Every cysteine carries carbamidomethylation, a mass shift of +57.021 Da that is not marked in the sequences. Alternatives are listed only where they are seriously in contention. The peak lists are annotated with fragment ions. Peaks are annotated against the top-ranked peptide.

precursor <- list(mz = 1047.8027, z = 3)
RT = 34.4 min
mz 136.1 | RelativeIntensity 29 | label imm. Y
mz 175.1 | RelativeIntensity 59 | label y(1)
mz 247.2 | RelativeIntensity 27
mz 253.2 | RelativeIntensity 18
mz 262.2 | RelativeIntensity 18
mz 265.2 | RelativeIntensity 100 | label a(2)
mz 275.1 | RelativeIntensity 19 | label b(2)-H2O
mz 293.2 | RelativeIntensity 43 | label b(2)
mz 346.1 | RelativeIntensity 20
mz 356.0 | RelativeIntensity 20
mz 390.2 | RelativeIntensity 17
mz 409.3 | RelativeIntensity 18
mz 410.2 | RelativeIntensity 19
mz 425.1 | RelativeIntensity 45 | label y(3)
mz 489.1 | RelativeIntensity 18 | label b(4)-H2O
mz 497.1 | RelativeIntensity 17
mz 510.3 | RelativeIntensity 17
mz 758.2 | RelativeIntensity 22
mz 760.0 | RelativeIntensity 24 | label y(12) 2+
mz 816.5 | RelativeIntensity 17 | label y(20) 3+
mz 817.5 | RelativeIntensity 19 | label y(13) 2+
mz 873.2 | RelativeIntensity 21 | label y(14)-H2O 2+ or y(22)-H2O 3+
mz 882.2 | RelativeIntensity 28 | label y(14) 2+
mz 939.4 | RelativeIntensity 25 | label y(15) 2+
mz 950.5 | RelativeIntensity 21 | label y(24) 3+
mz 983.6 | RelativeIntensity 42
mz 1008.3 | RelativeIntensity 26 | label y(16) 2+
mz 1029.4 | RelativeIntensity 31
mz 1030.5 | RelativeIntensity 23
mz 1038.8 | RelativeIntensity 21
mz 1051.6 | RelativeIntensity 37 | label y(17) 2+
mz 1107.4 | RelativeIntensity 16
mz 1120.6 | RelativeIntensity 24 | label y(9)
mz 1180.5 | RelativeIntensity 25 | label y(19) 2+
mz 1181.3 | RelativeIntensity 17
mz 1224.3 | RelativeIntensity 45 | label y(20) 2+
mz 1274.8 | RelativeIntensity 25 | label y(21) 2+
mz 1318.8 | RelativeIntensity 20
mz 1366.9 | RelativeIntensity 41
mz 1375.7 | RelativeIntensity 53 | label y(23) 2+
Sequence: EYVN[+0.9840]STSEESHDEDEIRPVQQQDLHR
Reliability: 90%
Modifications: deamidation on N4
Formula: C129H197N39O53
Calculated mass: 3140.3919 Da
Error: -1.8 ppm
From protein: Outer mitochondrial transmembrane helix translocase (ATAD1, Q8NBU5)
Location: 313-338
Observed mass: 3140.386 Da
Residues whose order the peaks leave open: E1-Y2, N4-S5, E15-R17, P18-D23, L24-H25

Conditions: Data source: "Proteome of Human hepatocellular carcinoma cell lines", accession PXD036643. Source species: Homo sapiens. Sample details: run type: fraction series; strain: HCCLM3; material: cultured cells; health: hepatocellular carcinoma; medium: DMEM with 10% fetal bovine serum; extract: whole-cell lysate tryptic peptides, high-pH reversed-phase fractionated; fraction: 1. The protease here was trypsin. Acquisition details: instrument Q Exactive HF, fragmentation HCD. Fragment m/z values are accurate only to about 0.5.